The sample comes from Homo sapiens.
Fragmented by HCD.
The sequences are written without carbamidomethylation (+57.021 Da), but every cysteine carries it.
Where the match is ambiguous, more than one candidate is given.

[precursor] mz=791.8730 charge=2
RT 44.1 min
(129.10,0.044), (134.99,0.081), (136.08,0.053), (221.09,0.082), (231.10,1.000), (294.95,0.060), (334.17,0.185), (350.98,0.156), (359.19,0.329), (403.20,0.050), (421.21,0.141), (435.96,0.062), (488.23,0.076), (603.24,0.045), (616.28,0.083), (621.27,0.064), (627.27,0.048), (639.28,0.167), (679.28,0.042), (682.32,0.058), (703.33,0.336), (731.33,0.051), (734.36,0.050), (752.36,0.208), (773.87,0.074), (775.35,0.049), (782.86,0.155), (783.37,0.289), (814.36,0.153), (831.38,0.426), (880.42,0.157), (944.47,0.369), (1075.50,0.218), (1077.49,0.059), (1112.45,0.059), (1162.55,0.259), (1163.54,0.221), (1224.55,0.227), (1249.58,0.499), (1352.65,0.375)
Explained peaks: 231.10 (y2), 359.19 (y3), 488.23 (y4), 616.28 (y5), 703.33 (y6), 831.38 (y7), 944.47 (y8), 1075.50 (y9), 1162.55 (y10), 1249.58 (y11), 221.09 (b2), 334.17 (b3), 421.21 (b4), 639.28 (b6), 752.36 (b7), 880.42 (b8), 1224.55 (b11), 1352.65 (b12), 814.36 (y7-17), 403.20 (b4-18), 621.27 (b6-18), 734.36 (b7-18), 1077.49 (b10-18), 782.86 (p-18^2+), 783.37 (p-17^2+), 136.08 (imm Y)
Peptide call: YGISSMIQSQEKPD
Reliability: 0.99
Close rivals: none close
Chemical formula: C67H107N17O25S
Error: -1.9 ppm
Protein's organism: Homo sapiens
Observed mass: 1581.731 Da